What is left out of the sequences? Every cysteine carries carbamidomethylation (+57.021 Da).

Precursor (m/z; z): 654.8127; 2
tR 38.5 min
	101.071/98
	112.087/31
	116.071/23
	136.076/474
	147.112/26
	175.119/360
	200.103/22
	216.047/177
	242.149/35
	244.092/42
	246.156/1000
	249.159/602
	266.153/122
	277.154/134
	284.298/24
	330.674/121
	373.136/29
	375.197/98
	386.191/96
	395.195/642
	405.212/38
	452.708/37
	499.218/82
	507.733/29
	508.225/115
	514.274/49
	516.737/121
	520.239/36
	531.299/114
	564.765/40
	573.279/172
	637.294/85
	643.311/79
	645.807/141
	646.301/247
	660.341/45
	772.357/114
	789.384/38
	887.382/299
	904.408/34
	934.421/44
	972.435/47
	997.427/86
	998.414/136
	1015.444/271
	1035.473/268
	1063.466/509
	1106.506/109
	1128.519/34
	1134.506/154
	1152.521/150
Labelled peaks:
101.07 → immonium Q
112.09 → immonium R-NH3
136.08 → immonium Y
175.12 → y1
242.15 → int LQ
244.09 → int QD
246.16 → y2
249.16 → a2
277.15 → b2
330.67 → y5++
373.14 → int QDE
375.20 → y3
386.19 → y6-H2O++
395.20 → y6++
405.21 → b3
452.71 → y7++
507.73 → y8-H2O++
508.23 → y8-NH3++
514.27 → y4-NH3
516.74 → y8++
520.24 → b4
531.30 → y4
564.77 → y9-NH3++
573.28 → y9++
643.31 → y5-NH3
645.81 → precursor-H2O++
646.30 → precursor-NH3++
660.34 → y5
772.36 → y6-NH3
789.38 → y6
887.38 → y7-NH3
904.41 → y7
934.42 → b7
1015.44 → y8-NH3
1035.47 → a8
1063.47 → b8
1106.51 → a9
1128.52 → y9-NH3
1134.51 → b9
Leading candidate: YLQDEEREAR
P(correct): 0.99
Modified residues: none | Intensity explained: 88% | Measured neutral mass: 1307.611 Da | Order taken from the database: none

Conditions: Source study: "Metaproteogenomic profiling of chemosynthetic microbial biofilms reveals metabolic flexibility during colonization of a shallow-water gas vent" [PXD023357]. Cleaved with trypsin.